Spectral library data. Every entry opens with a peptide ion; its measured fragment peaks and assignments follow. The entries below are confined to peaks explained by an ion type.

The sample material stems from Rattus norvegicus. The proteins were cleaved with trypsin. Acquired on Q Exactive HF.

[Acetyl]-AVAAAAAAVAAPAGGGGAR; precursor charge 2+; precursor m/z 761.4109
143.082 : 2 int(AA)
169.097 : 2 int(AP)
175.119 : 13 y1
185.128 : 2 a2
213.123 : 24 b2
214.119 : 6 int(AAA)
242.150 : 4 int(VAA)
284.160 : 68 b3
313.187 : 2 int(VAAA)
355.197 : 85 b4
426.235 : 90 b5
457.215 : 3 y6-NH3
474.242 : 3 y6
497.272 : 81 b6
568.309 : 60 b7
625.305 : 15 y8-NH3
639.346 : 25 b8
642.332 : 74 y8
696.342 : 7 y9-NH3
713.369 : 73 y9
738.412 : 5 b9
767.380 : 3 y10-NH3
784.406 : 100 y10
883.474 : 70 y11
954.511 : 70 y12
1025.549 : 54 y13
1096.586 : 38 y14
1167.623 : 21 y15
1238.661 : 8 y16
Est. probability: 0.99

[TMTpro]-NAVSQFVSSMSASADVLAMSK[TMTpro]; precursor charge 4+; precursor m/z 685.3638
120.081 : 87 F immonium
159.076 : 4 int(SA)
187.108 : 5 int(VS)
216.098 : 14 int(SQ)
274.104 : 7 int(SAD)
305.214 : 8 intact tag
345.140 : 4 int(ASAD)
419.257 : 8 b1
451.320 : 52 y1
490.295 : 52 b2
538.352 : 83 y2
561.368 : 7 a3
589.363 : 58 b3
658.385 : 21 b4-H2O
669.392 : 63 y3
676.395 : 31 b4
722.419 : 5 y4-H2O
740.430 : 55 y4
776.458 : 6 a5
786.443 : 28 b5-H2O
804.453 : 100 b5
853.513 : 29 y5
923.527 : 9 a6
951.522 : 76 b6
952.585 : 4 y6
1050.590 : 41 b7
1067.610 : 7 y7
1119.611 : 5 b8-H2O
1137.624 : 11 b8
1138.643 : 4 y8
1206.643 : 11 b9-H2O
1225.677 : 5 y9
1337.689 : 5 b10-H2O
Est. probability: 0.99

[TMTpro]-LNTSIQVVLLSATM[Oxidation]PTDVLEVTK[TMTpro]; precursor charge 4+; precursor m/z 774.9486
183.113 : 3 int(SI-H2O)
201.123 : 5 int(SI)
213.160 : 3 int(VL)
228.134 : 3 int(QV)
242.150 : 7 int(IQ)
243.134 : 4 int(LE)
249.090 : 3 int(TM[Oxidation])
296.124 : 2 int(PTD-H2O)
305.214 : 3 intact tag
314.135 : 11 int(PTD)
327.203 : 3 int(QVV)
413.203 : 9 int(PTDV)
418.298 : 4 b1
451.320 : 44 y1
461.170 : 3 int(M[Oxidation]PTD)
526.287 : 5 int(PTDVL)
532.342 : 3 b2
552.367 : 78 y2
633.389 : 6 b3
651.436 : 31 y3
655.330 : 7 int(PTDVLE)
702.410 : 28 b4-H2O
720.421 : 39 b4
762.469 : 4 y4-H2O
780.478 : 31 y4
805.508 : 4 a5
815.494 : 34 b5-H2O
833.505 : 52 b5
893.562 : 21 y5
943.550 : 3 b6-H2O
961.563 : 70 b6
992.632 : 5 y6
1043.609 : 2 b7-NH3
1060.632 : 100 b7
1107.658 : 4 y7
1159.700 : 63 b8
1272.784 : 26 b9
1287.752 : 5 y9-H2O
1305.759 : 21 y9
1385.869 : 13 b10
1472.901 : 4 b11
1525.928 : 3 b12-H2O
1626.976 : 3 b13-H2O
Est. probability: 0.99

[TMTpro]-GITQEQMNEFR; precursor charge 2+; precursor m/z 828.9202
120.081 : 2 F immonium
158.092 : 2 y1-NH3
175.119 : 8 y1
305.161 : 2 y2-NH3
305.214 : 2 intact tag
322.187 : 11 y2
362.236 : 5 b1
447.325 : 3 a2
451.230 : 1 y3
475.319 : 6 b2
548.246 : 3 y4-NH3
565.272 : 2 y4
576.367 : 4 b3
696.312 : 2 y5
704.426 : 5 b4
805.473 : 1 a5
807.345 : 1 y6-NH3
819.912 : 2 precursor-H2O++
824.371 : 10 y6
833.468 : 6 b5
953.414 : 4 y7
961.526 : 6 b6
1081.472 : 4 y8
1092.568 : 2 b7
1182.520 : 9 y9
1206.607 : 2 b8
1295.604 : 4 y10
1335.655 : 5 b9
1656.831 : 100 precursor
Est. probability: 0.99

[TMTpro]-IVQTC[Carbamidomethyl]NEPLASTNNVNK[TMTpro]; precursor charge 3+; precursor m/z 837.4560
183.149 : 14 int(PL-CO)
211.144 : 10 int(PL)
216.098 : 3 int(TN)
226.082 : 3 int(NE-H2O)
229.093 : 3 int(NN)
244.092 : 5 int(NE)
275.080 : 4 int(C[Carbamidomethyl]N)
282.181 : 10 int(PLA)
305.214 : 9 intact tag
341.145 : 3 int(NEP)
369.213 : 3 int(PLAS)
376.128 : 3 int(TC[Carbamidomethyl]N)
390.303 : 6 a1
404.123 : 3 int(C[Carbamidomethyl]NE)
418.298 : 24 b1
451.319 : 18 y1
505.170 : 3 int(TC[Carbamidomethyl]NE)
517.366 : 27 b2
548.335 : 4 y2-NH3
565.362 : 59 y2
617.430 : 2 a3
645.425 : 40 b3
664.431 : 18 y3
728.461 : 9 b4-H2O
746.472 : 28 b4
761.445 : 3 y4-NH3
778.473 : 14 y4
875.490 : 5 y5-NH3
878.508 : 4 a5
888.490 : 6 b5-H2O
892.516 : 13 y5
906.503 : 20 b5
976.537 : 4 y6-NH3
992.550 : 2 a6
993.563 : 10 y6
1002.532 : 2 b6-H2O
1020.545 : 19 b6
1063.570 : 8 y7-NH3
1080.596 : 17 y7
1121.593 : 11 a7
1132.564 : 7 b7-NH3
1134.609 : 5 y8-NH3
1149.588 : 100 b7
1151.633 : 8 y8
1246.639 : 4 b8
1331.728 : 3 a9
1344.745 : 7 y10-NH3
1359.725 : 7 b9
1361.770 : 12 y10
1430.762 : 6 b10
Est. probability: 0.99